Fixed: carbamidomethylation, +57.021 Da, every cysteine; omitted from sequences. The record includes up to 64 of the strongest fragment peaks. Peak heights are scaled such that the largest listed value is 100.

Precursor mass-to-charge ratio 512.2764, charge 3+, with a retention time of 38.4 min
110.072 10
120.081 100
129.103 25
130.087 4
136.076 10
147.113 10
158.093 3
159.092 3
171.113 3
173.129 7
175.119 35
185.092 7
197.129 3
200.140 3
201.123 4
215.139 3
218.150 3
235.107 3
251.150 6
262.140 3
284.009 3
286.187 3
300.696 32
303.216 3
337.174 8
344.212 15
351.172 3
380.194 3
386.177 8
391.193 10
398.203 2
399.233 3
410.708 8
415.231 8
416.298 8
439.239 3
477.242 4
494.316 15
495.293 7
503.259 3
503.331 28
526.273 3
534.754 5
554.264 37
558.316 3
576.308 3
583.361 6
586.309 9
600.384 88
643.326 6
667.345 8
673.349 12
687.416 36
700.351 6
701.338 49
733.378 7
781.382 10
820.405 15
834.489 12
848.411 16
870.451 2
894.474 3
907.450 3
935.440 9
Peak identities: 120.081 = imm. F, 600.384 = y5, 701.338 = b6, 554.264 = b5, 687.416 = y6, 175.119 = y1, 300.696 = y5++, 503.331 = y4, 848.411 = b7, 344.212 = y6++, 834.489 = y7, 935.440 = b8, 386.177 = b3, 416.298 = y3, 173.129 = SL-CO internal, 185.092 = SP internal, 583.361 = y5-NH3, 201.123 = SL internal, 526.273 = a5, 303.216 = y2, 907.450 = a8, 286.187 = y2-NH3, 351.172 = b6++, 235.107 = FS internal, 439.239 = NRPA internal, 158.093 = y1-NH3, 200.140 = y3-NH3++
Candidates, best first:
  N[Deamidated]NRPAFFSPSLKR [80%]
  NN[Deamidated]RPAFFSPSLKR [15%]
Same sequence; the site is what is uncertain.
From protein: Uncharacterized protein KIAA0930 (KIAA0930, Q6ICG6)
Taxon: Homo sapiens
Observed mass: 1533.807 Da

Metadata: Organism(s): Homo sapiens. Proteolysis: trypsin. Method used for fragmentation: HCD.